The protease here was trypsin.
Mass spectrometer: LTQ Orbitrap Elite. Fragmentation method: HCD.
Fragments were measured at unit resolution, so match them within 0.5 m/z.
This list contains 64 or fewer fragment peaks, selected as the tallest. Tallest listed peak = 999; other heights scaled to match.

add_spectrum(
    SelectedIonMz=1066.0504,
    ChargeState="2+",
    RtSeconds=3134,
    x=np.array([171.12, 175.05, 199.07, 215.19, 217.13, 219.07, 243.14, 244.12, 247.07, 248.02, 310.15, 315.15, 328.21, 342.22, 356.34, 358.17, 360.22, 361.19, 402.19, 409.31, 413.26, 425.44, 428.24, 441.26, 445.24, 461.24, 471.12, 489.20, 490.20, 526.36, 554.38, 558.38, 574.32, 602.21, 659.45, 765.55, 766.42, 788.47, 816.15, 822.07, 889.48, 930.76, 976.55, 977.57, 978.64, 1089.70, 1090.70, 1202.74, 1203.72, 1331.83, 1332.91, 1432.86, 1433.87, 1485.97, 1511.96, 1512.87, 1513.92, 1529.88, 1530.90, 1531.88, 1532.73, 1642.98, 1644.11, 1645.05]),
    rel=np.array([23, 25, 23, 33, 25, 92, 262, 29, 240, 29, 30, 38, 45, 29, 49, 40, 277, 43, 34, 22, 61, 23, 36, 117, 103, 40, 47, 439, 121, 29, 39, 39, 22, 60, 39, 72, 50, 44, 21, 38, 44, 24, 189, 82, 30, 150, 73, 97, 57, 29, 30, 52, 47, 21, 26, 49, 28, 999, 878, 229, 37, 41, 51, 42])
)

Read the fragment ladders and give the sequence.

For the precursor at m/z 1066.0504 in charge state 2+, the neutral mass is 2130.086 Da.

y ions read from the C-terminal end; the starting point is water plus a proton (19.018):
y1 175.05: +156.03 = R
y? 445.24: +270.19 = a gap that fits N + R (order open)
y? 558.38: +113.14 = L/I
y? 659.45: +101.07 = T
y? 788.47: +129.02 = E
y? 889.48: +101.01 = T
y? 976.55: +87.07 = S
y? 1089.70: +113.15 = L/I
y? 1202.74: +113.04 = L/I
y? 1331.83: +129.09 = E
y? 1432.86: +101.03 = T
y? 1529.88: +97.02 = P
y? 1642.98: +113.10 = L/I
Subtract the last y ion from the whole peptide (MH+): 488.11 = a gap, not read here

b series, N-terminal end first, starting from the mass of a proton (1.007):
b2 247.07: +246.06 = a gap that fits D + M, or F + V, or M(+15.99) + V (order open)
b3 360.22: +113.15 = L/I
b4 489.20: +128.98 = E

Result: [246.06 Da]LELPTELLSTETL[270.19 Da]R, incomplete where a mass is shown. L stands for leucine or isoleucine, which have the same mass.

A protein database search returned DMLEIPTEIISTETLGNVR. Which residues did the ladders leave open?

Gap 246.06 -> DM (246.067)
Gap 270.19 -> GNV (270.133)
Its calculated mass is 2130.088 Da, and the precursor gives 2130.086.

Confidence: near certain, 99%
Ion assignments: 175.05 = y1 | 219.07 = a2 | 247.07 = b2 | 342.22 = b3-H2O | 360.22 = b3 | 361.19 = b3 isotope | 428.24 = y4-NH3 | 445.24 = y4 | 461.24 = a4 | 471.12 = b4-H2O | 489.20 = b4 | 490.20 = b4 isotope | 558.38 = y5 | 574.32 = a5 | 659.45 = y6 | 765.55 = y14++ | 788.47 = y7 | 822.07 = y15++ | 889.48 = y8 | 976.55 = y9 | 977.57 = y9 isotope | 1089.70 = y10 | 1090.70 = y10 isotope | 1202.74 = y11 | 1203.72 = y11 isotope | 1331.83 = y12 | 1332.91 = y12 isotope | 1432.86 = y13 | 1433.87 = y13 isotope | 1511.96 = y14-H2O | 1512.87 = y14-NH3 | 1513.92 = y14-NH3 isotope | 1529.88 = y14 | 1530.90 = y14 isotope | 1642.98 = y15 | 1644.11 = y15 isotope